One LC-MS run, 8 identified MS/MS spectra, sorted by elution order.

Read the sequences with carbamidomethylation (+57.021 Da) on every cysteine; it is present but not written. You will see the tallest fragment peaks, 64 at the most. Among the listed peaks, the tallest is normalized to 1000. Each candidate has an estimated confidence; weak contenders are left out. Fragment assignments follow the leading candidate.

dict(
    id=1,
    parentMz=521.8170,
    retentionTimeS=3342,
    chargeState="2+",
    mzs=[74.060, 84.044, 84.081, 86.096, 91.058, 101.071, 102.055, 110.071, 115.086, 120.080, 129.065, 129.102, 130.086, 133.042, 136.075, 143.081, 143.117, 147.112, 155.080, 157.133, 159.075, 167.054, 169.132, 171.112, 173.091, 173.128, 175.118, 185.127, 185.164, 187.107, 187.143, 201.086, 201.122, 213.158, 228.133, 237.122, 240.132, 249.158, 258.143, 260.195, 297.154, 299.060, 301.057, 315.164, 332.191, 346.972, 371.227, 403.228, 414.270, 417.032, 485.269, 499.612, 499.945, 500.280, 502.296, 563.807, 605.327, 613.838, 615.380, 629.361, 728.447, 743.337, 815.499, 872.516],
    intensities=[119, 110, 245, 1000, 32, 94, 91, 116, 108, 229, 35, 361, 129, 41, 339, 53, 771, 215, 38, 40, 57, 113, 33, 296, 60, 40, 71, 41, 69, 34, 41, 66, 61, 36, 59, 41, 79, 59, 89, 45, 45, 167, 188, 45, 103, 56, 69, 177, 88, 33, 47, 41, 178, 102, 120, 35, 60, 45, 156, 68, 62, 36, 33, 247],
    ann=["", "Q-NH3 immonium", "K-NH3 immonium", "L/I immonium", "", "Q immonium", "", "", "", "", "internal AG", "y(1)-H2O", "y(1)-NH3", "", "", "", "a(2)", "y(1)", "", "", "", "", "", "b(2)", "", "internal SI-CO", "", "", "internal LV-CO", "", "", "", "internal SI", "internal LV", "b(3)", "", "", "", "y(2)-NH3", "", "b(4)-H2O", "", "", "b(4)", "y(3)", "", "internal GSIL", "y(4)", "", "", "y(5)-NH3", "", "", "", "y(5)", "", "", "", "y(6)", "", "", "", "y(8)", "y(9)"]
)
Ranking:
1. AVGSILVAGQK 99%
Precursor mass error: +1.2 ppm; Neutral mass: 1041.619 Da

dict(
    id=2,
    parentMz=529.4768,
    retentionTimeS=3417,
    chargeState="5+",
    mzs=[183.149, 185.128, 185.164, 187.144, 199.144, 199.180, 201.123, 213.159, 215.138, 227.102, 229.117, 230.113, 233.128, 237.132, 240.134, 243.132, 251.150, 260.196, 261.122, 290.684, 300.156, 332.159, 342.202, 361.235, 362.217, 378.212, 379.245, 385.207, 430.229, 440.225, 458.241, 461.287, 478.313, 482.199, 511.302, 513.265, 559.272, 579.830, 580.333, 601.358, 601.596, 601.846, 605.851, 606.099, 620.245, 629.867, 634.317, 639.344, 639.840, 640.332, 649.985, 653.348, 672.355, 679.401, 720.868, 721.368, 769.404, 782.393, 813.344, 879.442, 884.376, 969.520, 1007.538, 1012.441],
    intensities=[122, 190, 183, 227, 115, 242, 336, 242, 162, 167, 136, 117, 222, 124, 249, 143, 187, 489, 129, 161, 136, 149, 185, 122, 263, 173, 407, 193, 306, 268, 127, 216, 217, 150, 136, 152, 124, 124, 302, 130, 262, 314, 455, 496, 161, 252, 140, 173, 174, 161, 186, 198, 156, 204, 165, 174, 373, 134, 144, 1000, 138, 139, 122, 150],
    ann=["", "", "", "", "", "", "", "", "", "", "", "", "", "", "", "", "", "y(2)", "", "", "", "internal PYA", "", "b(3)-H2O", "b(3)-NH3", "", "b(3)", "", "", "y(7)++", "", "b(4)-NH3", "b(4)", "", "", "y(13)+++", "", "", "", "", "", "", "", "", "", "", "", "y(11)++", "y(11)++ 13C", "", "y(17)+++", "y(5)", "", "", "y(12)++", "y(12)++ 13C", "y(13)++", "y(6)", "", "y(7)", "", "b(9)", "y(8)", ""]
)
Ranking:
1. KLHVFAGSEHPYAAQKPETYEIK 99%
Precursor mass error: -0.6 ppm; Neutral mass: 2642.348 Da

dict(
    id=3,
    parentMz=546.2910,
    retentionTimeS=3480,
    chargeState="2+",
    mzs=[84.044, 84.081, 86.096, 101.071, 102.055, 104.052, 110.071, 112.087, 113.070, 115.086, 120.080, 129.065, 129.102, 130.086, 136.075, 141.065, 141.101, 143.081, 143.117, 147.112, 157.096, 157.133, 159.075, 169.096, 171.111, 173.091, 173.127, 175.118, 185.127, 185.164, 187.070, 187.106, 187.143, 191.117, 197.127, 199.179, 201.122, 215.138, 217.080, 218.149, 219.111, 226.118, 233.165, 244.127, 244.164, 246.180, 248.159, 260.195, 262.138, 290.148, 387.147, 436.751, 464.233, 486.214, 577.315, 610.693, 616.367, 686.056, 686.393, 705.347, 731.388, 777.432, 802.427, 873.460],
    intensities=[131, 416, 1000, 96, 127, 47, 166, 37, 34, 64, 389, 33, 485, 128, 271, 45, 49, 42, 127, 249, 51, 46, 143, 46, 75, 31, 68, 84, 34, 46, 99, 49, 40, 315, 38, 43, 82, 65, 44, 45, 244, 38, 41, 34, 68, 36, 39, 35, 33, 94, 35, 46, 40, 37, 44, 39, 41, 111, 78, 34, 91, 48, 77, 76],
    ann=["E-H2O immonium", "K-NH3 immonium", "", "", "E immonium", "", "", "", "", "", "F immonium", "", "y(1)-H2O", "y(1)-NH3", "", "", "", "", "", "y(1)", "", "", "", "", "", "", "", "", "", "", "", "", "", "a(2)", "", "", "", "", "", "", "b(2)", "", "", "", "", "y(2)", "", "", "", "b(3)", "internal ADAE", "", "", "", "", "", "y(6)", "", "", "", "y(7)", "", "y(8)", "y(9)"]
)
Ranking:
1. AFAADAEAVVK 99%
Precursor mass error: +1.4 ppm; Neutral mass: 1090.567 Da

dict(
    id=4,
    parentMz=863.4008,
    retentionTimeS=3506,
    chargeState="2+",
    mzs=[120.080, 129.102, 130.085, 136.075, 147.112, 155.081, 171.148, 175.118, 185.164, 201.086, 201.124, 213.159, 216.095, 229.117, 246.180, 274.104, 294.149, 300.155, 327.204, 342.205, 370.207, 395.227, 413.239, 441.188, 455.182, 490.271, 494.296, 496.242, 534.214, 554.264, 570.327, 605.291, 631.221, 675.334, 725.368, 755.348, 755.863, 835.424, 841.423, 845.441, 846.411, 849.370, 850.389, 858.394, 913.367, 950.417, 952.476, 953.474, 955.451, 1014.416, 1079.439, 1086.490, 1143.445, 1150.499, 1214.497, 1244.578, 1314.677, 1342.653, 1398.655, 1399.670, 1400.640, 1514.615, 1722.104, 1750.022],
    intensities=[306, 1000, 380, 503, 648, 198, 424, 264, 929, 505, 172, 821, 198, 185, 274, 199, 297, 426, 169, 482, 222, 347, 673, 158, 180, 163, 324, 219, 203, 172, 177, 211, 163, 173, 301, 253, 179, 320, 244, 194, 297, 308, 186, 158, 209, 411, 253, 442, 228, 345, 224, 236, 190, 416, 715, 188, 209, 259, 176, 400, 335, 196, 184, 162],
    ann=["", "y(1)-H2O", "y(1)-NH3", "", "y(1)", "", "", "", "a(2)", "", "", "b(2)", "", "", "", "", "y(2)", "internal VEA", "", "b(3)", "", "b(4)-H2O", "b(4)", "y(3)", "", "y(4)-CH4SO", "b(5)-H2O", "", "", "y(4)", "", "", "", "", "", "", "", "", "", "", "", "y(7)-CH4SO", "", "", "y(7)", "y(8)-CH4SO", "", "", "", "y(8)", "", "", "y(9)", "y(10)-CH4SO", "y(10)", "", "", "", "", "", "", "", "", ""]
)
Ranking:
1. LVEAVAETDEDLM(ox)M(ox)K 99%
Precursor mass error: +1.3 ppm; Neutral mass: 1724.787 Da

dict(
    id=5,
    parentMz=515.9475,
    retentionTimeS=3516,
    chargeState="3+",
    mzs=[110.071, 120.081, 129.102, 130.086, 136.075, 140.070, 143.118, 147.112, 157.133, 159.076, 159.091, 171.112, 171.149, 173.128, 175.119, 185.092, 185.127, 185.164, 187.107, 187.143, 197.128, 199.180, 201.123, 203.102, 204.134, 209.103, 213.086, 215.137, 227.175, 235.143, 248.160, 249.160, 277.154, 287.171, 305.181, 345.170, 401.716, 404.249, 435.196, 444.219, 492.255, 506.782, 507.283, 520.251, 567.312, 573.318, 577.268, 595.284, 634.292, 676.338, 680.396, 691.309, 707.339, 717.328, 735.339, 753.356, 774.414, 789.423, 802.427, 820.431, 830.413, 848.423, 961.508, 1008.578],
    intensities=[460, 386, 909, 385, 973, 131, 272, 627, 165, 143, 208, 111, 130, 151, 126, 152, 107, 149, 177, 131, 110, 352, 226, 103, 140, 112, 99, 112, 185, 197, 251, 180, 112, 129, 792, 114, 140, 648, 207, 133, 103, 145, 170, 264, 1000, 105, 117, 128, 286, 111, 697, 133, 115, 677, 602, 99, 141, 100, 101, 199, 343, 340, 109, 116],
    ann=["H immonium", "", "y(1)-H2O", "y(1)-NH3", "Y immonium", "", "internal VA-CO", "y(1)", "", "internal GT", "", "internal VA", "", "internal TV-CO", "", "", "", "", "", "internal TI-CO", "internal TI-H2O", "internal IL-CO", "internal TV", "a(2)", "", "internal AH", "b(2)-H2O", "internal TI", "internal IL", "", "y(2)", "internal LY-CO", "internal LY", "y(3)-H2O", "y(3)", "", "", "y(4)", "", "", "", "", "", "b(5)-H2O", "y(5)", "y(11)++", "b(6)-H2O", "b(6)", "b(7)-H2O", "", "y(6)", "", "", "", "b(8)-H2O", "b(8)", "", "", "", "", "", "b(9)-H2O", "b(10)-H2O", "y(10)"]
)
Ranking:
1. ETVAHGGTILYVGTK 99%
Precursor mass error: +0.5 ppm; Neutral mass: 1544.821 Da

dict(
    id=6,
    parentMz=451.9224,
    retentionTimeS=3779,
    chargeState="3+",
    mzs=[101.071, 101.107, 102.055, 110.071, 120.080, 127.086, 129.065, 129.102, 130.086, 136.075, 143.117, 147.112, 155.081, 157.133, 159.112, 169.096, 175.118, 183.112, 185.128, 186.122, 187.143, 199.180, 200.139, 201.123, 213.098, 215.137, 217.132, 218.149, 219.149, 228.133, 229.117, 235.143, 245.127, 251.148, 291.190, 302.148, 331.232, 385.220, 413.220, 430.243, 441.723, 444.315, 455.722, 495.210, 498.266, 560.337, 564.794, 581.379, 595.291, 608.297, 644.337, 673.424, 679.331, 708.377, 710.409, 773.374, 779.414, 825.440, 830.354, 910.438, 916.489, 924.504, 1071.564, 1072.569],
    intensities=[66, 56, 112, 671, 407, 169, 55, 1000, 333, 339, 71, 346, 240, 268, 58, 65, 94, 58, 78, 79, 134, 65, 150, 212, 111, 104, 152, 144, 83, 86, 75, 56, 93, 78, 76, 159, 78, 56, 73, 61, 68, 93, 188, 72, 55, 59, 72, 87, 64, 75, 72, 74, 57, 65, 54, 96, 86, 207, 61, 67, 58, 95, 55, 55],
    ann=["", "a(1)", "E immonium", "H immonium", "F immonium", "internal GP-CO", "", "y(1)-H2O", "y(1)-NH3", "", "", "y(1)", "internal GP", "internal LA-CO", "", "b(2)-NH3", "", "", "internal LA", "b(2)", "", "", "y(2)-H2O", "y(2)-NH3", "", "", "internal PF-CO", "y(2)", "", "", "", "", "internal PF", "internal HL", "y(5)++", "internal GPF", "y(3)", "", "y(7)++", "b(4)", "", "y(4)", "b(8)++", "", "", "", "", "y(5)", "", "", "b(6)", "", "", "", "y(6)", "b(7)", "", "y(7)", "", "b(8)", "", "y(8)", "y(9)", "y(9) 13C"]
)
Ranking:
1. KGPFVDEHLLAK 99%
Precursor mass error: +0.1 ppm; Neutral mass: 1352.745 Da

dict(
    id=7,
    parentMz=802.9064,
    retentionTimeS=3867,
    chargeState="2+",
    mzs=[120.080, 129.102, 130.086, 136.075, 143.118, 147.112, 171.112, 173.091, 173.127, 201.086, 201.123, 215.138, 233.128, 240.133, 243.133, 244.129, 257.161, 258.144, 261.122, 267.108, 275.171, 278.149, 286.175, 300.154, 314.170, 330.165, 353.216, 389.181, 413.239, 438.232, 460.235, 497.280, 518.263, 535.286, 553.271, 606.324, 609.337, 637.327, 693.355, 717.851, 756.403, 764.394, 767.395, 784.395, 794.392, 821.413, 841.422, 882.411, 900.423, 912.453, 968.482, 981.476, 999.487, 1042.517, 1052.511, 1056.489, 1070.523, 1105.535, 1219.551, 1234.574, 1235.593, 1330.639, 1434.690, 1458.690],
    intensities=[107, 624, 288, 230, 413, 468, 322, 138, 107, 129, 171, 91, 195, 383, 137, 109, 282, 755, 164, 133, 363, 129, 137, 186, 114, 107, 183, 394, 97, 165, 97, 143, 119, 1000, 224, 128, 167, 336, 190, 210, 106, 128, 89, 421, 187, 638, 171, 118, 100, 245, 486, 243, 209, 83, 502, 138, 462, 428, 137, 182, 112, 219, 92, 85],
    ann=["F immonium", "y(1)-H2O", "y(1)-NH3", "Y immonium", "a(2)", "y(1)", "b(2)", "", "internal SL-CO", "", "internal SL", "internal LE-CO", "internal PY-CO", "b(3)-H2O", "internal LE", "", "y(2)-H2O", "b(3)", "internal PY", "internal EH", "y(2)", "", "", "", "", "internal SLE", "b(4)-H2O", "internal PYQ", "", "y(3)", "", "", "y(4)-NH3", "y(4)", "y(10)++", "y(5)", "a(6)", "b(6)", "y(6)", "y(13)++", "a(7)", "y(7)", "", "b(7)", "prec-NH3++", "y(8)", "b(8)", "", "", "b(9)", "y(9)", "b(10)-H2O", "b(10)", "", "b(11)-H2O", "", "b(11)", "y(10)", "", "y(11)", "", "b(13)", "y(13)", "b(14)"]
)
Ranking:
1. AVSLEHFGASAPYQK 99%
Precursor mass error: -0.8 ppm; Neutral mass: 1603.798 Da

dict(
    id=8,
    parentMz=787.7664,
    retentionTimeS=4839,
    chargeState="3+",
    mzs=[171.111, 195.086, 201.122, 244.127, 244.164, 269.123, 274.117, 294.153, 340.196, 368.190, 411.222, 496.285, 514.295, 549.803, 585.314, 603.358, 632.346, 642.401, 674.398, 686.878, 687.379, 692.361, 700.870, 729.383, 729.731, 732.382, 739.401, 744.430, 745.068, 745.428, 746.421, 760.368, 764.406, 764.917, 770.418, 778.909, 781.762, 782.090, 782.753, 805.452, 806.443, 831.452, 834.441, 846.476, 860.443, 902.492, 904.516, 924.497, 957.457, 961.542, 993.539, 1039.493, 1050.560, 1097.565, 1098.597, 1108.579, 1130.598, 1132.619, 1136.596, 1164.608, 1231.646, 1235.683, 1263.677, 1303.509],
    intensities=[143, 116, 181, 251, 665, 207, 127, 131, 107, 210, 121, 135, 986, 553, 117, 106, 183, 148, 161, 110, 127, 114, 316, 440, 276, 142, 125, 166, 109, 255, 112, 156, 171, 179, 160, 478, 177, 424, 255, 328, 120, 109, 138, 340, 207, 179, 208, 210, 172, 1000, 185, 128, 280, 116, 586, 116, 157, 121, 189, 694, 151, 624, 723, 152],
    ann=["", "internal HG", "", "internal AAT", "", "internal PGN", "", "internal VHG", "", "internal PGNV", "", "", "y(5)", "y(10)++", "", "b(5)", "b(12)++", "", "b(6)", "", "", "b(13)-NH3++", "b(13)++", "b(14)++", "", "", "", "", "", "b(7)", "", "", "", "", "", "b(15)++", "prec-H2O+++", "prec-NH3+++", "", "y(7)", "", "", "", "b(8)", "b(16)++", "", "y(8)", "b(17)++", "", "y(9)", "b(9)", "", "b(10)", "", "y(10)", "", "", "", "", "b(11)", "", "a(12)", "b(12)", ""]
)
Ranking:
1. GRYLLAATFGNVHGVYKPGNVK 99%
Precursor mass error: +0.9 ppm; Neutral mass: 2360.277 Da

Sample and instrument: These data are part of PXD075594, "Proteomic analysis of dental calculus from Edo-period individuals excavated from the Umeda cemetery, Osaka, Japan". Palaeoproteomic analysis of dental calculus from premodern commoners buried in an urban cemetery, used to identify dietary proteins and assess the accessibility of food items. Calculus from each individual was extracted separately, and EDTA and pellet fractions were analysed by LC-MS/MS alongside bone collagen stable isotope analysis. Calculus (<10 mg) decalcified with EDTA (Tryps-IN protocol); EDTA supernatant and washed pellet fractions digested with trypsin and Lys-C, C18 StageTip cleanup; LC-MS/MS on Orbitrap Q Exactive Plus. Experimental condition: organism: Homo sapiens; material: dental calculus (archaeological). The peptides come from proteins digested with trypsin. Fragment spectra were generated by HCD and measured on Q Exactive Plus.